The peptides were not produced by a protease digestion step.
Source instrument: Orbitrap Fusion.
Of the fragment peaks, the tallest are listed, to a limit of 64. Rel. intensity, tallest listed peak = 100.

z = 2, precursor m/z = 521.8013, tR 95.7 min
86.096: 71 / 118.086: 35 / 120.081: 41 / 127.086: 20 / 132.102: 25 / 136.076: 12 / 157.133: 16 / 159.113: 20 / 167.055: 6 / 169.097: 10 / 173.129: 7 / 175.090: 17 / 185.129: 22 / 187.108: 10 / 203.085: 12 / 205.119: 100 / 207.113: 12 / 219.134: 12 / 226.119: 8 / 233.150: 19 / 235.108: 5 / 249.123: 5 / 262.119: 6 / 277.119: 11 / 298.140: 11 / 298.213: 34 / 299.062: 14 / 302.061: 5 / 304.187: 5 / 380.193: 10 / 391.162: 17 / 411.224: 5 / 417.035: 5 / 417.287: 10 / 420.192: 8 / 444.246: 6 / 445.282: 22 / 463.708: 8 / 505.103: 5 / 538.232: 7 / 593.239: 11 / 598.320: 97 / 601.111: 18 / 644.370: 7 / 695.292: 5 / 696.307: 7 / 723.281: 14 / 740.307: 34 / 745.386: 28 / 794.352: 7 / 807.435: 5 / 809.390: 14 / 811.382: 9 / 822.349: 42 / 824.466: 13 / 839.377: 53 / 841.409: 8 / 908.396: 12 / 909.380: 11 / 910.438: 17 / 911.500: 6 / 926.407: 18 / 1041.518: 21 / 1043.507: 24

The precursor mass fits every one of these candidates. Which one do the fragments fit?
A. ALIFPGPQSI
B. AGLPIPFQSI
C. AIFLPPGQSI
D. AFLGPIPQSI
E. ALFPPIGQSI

Option A, ALIFPGPQSI. Ion matches (b and y): 10 for A, 4 for B, 7 for C, 5 for D and 5 for E.

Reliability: 99%
Labelled peaks:
86.096: L/I immonium
120.081: F immonium
132.102: y1
157.133: a2
185.129: b2
219.134: y2
298.213: b3
380.193: int(PGPQ)
417.287: a4
444.246: y4
445.282: b4
598.320: y6
745.386: y7
807.435: b8-NH3
824.466: b8
911.500: b9
Likely interfering peptide: AMFENFVSV [z=2] - y1 118.086, b2 203.085, y2 205.119, y3 304.187, b5 593.239, b6 740.307, b7 839.377, y7 841.409, b8 926.407